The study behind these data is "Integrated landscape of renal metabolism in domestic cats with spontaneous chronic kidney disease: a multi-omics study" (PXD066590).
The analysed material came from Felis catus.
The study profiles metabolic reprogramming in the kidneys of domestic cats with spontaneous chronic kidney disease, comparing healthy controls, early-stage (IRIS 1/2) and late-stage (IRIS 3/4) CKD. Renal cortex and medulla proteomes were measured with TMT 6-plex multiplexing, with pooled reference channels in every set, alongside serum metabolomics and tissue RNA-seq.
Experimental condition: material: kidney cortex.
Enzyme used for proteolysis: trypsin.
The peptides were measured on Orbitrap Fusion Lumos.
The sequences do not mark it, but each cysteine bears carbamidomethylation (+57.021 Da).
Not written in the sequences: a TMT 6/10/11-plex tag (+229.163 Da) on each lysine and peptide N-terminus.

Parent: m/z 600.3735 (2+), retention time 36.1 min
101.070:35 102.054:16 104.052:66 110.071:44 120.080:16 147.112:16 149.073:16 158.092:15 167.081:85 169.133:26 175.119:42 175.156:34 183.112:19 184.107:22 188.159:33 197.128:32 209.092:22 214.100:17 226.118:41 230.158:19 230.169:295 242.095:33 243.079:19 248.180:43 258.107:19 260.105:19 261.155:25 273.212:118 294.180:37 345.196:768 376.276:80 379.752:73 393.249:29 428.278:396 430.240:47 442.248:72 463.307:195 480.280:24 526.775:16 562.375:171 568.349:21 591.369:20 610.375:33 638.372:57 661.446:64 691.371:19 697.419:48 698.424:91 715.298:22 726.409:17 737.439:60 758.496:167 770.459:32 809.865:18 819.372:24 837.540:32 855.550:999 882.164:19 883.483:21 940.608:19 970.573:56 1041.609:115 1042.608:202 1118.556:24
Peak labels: internal PV-CO 169.133 | internal PV 197.128 | intact tag 230.169 | internal PPV 294.180 | b1 345.196 | y1 376.276 | y5++ 379.752 | internal PPVV 393.249 | y6++ 428.278 | b2 442.248 | y2 463.307 | internal PPVVS 480.280 | y3 562.375 | p-H2O++ 591.369 | a4 610.375 | b4 638.372 | y4 661.446 | b5 737.439 | y5 758.496 | y6-H2O 837.540 | y6 855.550
Candidate sequences:
1. DPPVVSK, 0.99
Formula: C49[13C]8H96N10[15N]2O15
Calculated monoisotopic mass: 1198.7327 Da
Mass error: -0.2 ppm
Matched intensity: 69%
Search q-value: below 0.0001
From protein: AB hydrolase-1 domain-containing protein (EPHX2, A0ABI7ZL20)
Residues: 547-553
Precursor neutral mass: 1198.732 Da
Residues whose order the peaks leave open: none